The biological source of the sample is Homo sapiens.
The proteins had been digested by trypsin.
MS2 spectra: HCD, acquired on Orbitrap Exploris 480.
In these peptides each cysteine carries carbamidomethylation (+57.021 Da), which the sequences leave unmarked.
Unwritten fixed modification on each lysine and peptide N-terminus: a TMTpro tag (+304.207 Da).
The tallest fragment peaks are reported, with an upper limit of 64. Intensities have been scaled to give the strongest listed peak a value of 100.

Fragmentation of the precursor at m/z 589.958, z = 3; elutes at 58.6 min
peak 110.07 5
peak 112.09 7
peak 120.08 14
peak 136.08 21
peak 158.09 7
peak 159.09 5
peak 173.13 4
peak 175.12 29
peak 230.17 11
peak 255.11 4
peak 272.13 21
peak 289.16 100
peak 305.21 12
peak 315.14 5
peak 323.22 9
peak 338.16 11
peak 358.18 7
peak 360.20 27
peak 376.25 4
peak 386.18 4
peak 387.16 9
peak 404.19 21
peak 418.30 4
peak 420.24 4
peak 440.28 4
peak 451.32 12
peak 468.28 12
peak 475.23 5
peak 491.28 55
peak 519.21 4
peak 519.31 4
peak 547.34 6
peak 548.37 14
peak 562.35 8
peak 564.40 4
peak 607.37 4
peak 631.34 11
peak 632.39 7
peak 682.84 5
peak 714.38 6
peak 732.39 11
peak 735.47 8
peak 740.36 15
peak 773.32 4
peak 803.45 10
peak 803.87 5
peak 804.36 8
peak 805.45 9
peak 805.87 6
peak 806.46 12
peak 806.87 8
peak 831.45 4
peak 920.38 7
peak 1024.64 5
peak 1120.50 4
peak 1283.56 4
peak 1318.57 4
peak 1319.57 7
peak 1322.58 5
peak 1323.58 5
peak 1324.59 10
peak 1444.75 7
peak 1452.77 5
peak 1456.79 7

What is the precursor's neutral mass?
A neutral mass of 1766.852 Da follows from (m/z − 1.00728) × 3.

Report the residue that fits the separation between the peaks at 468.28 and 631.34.
Gap 163.06: tyrosine (Y), residue mass 163.06.

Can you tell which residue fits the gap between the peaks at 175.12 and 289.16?
Measured gap 114.04 versus residue mass 114.04: a match to asparagine (N).

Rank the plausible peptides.
  YYTVFDRDN[+0.9840]NR - 99%

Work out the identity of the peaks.
y2 289.16
y1 175.12
y3 404.19
Imm-Y 136.08
y2-NH3 272.13
b9++ 740.36
Imm-F 120.08
b1 468.28
whole tag 305.21
b3 732.39
y5++ 338.16
b2 631.34
y3-NH3 387.16
y7-NH3 920.38
y1-NH3 158.09
Imm-R-NH3 112.09
b3-H2O 714.38
b8++ 682.84
y9-NH3 1120.50
y4 519.21
b4 831.45
y3-H2O 386.18
a1 440.28
y6-NH3 773.32
y10-NH3 1283.56